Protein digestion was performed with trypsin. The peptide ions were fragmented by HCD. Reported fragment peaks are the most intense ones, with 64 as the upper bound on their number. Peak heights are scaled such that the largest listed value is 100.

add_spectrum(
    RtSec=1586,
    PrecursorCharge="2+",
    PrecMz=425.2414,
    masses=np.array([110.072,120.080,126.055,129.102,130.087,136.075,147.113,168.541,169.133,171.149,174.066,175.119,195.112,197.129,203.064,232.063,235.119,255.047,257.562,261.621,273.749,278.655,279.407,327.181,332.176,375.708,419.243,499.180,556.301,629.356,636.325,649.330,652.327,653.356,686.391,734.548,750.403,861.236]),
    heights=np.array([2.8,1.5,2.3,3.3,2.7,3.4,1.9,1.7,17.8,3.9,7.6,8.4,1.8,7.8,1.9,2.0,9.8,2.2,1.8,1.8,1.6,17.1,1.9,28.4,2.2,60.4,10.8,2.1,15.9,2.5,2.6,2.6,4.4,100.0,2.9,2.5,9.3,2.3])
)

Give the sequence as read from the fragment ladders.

Precursor m/z 425.2414 at 2+ works out to 848.468 Da neutral mass.

y series | from C-terminus | start H2O + H+ (19.018):
y1 175.119: +156.101 = R
y3 419.243: +244.124 = possibly F + P, or L/I + M
y4 556.301: +137.058 = H
y5 653.356: +97.055 = P
y6 750.403: +97.047 = P
What is left from the last y ion to MH+: 99.07 = V

The steps fix VPPH{244.124}R, where a mass stands for residues that they leave open.

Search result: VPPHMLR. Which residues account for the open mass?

244.124 Da is ML, whose residues add up to 244.125.
Total: 848.469 Da calculated, 848.468 Da from the precursor.

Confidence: near certain
Peak identities:
653.356: y5
375.708: y6++
327.181: y5++
169.133: a2
278.655: y4++
556.301: y4
419.243: y3
235.119: internal-PH
750.403: y6
175.119: y1
197.129: b2
110.072: immonium H
636.325: y5-NH3
195.112: internal-PP